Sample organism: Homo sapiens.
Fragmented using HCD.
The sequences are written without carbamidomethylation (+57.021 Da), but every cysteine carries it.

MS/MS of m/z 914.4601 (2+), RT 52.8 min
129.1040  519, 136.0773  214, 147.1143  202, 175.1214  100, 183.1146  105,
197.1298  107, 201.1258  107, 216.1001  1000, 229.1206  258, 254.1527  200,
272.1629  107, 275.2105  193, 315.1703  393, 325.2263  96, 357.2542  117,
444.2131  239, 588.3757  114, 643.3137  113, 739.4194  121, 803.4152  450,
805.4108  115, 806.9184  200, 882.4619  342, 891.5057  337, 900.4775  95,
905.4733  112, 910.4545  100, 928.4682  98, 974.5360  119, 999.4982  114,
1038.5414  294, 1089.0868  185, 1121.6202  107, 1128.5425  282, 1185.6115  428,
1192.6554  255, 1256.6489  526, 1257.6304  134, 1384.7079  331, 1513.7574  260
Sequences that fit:
1) TNVEQAFM(+15.99)TMAAEIKK (strong, 95%)
PTMs: oxidation on M8 | Theoretical neutral mass: 1826.8907 Da | Precursor error: +8.2 ppm | Bonds covered: 10 of 15
Ions assigned:
129.1040  y1-H2O
147.1143  y1
201.1258  VE-CO internal
216.1001  b2
229.1206  VE internal
275.2105  y2
315.1703  b3
444.2131  b4
588.3757  y5
643.3137  b6
806.9184  y14++
882.4619  parent-CH4SO++
891.5057  y8
1038.5414  y9
1121.6202  y10-CH4SO
1185.6115  y10
1192.6554  y11-CH4SO
1256.6489  y11
1384.7079  y12
1513.7574  y13